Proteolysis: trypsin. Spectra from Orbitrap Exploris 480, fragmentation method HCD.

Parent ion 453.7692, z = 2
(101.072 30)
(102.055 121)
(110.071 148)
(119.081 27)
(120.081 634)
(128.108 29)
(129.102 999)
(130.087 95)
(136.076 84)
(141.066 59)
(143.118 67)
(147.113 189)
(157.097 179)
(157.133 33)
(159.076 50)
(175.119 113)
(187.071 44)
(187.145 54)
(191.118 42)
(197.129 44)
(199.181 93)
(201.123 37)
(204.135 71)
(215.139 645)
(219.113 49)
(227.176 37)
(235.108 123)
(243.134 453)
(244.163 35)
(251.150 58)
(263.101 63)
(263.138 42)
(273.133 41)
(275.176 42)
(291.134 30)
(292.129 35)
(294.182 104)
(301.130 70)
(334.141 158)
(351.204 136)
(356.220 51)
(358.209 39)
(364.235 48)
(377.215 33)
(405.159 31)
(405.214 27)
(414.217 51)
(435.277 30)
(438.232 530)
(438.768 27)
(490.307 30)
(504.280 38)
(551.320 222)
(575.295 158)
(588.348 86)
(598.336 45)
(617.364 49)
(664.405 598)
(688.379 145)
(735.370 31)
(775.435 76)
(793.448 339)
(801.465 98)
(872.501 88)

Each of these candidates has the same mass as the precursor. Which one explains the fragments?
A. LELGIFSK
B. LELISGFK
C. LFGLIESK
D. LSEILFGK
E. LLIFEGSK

The answer is B.

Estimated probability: 0.99
Matched peaks:
  129.102 y1-H2O
  215.139 a2
  120.081 immonium F
  664.405 y6
  438.232 y4
  243.134 b2
  793.448 y7
  551.320 y5
  147.113 y1
  351.204 y3
  102.055 immonium E
  294.182 y2
  130.087 y1-NH3
  199.181 int(LI-CO)
  775.435 y7-H2O
  356.220 b3
  201.123 int(IS)
  227.176 int(LI)
  292.129 int(SGF)
  405.214 int(ISGF)
Probable co-eluting peptide: GVADFAIIHYAGK, 3+, precursor 454.58. Ions: b2 157.097, y2 204.135, y5 575.295, y6 688.379, y7 801.465, y8 872.501